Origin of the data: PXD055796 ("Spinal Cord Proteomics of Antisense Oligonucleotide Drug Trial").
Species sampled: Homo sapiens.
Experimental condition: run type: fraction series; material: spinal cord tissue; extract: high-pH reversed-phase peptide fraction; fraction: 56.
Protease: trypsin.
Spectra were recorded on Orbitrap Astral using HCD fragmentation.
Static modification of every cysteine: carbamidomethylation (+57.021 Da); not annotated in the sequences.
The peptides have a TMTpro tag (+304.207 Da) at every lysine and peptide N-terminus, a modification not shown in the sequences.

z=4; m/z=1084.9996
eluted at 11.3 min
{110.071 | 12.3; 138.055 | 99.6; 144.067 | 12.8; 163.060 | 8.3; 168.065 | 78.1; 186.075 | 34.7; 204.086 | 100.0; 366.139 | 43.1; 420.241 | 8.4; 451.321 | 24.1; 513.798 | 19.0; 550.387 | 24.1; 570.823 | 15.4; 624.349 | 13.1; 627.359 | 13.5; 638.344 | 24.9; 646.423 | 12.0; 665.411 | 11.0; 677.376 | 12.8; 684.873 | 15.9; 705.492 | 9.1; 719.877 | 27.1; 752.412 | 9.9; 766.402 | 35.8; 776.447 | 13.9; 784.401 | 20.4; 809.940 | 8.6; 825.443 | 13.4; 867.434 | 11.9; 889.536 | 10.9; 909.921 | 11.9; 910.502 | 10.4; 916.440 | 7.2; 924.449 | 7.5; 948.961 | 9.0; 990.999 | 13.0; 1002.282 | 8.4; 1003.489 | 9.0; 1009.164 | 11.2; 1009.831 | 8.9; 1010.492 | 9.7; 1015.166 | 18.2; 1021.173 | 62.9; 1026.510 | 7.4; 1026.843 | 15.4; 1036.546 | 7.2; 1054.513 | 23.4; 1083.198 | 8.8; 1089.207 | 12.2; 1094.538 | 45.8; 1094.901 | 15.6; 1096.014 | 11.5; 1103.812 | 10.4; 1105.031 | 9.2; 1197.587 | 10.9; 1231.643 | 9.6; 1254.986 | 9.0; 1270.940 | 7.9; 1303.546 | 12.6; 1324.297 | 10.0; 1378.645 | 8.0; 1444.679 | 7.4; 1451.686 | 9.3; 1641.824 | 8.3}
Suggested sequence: DGSIVIHNLDYSDN[+1257.4494]GTFTCDVK isolated at M+1 - 90%
Modified residues: an N-glycan of composition HexNAc3Hex4 on N14
Molecular formula: C169[13C]14H289N33[15N]4O80S
Theoretical neutral mass: 4334.9755 Da
Explained intensity: 59%
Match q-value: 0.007
Organism: Homo sapiens
Precursor neutral mass: 4335.969 Da (M+1 peak)
Marked peaks: 110.07 is immonium H, 138.06 is HexNAc fragment oxonium, 144.07 is HexNAc fragment oxonium, 168.07 is HexNAc-2H2O oxonium, 186.08 is HexNAc-H2O oxonium, 204.09 is HexNAc oxonium, 366.14 is HexHexNAc oxonium, 420.24 is b1, 451.32 is y1, 513.80 is b7^2+, 550.39 is y2, 570.82 is b8^2+, 627.36 is b9^2+, 665.41 is y3, 677.38 is b4, 684.87 is b10^2+, 766.40 is b11^2+, 776.45 is b5, 825.44 is y4, 867.43 is b13^2+, 889.54 is b6, 924.45 is b14^2+, 1003.49 is b16^2+, 1026.84 is Y0^3+, 1094.54 is Y1^3+, 1231.64 is y8, 1324.30 is Y5^3+